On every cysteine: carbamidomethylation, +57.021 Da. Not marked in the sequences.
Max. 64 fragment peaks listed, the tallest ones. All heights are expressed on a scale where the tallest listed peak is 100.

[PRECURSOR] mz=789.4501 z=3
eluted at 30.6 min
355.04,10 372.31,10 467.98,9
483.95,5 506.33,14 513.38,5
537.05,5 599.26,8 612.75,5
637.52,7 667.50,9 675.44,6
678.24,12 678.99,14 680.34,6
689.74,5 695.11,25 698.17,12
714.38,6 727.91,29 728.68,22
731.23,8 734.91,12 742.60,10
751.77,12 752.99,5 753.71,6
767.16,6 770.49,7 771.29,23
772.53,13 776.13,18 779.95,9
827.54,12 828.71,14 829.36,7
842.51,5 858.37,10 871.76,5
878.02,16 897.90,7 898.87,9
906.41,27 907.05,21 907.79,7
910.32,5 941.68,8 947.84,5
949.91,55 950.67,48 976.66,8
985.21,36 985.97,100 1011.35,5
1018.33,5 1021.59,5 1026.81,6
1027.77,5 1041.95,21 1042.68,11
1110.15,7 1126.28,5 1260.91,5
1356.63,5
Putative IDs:
* LAVIASGVSDKQADLAEVVKGPAK [99%]
Calculated mass: 2365.3217 Da | Precursor error: +2.9 ppm | Explained intensity: 44% | Cleavages seen: 12 of 23 | Source protein: Glycine--tRNA ligase beta subunit (glyS, A0A2T5IKB5) | Organism: Trichococcus patagoniensis | Measured neutral mass: 2365.328 Da
Assigned peaks: y4 (372.31); y8 (827.54); y10(2+) (506.33); y14(2+) (727.91); y16(2+) (828.71); y17(2+) (878.02); y18(2+) (906.41); y19(2+) (949.91); y20(2+) (985.97); y21(3+) (695.11); b14(2+) (678.24); b15(2+) (734.91); b21(2+) (1026.81); y15-H2O(2+) (776.13); y20-H2O(2+) (976.66); y6 or y12(2+) (599.26)

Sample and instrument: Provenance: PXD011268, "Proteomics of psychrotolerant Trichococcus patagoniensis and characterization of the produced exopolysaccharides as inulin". organism=Trichococcus patagoniensis. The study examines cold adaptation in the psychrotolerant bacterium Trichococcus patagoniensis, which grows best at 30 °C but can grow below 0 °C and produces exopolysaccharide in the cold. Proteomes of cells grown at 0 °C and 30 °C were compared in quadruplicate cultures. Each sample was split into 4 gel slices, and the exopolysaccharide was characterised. Conditions of this sample: strain: DSM 18806T; material: cells; treatment: growth at 30 °C; extract: French press lysate, in-gel tryptic digest; fraction: gel slice a. Digest: trypsin. MS instrument: LTQ Orbitrap | fragmentation: CID. MS2 resolution: low (0.5 m/z tolerance).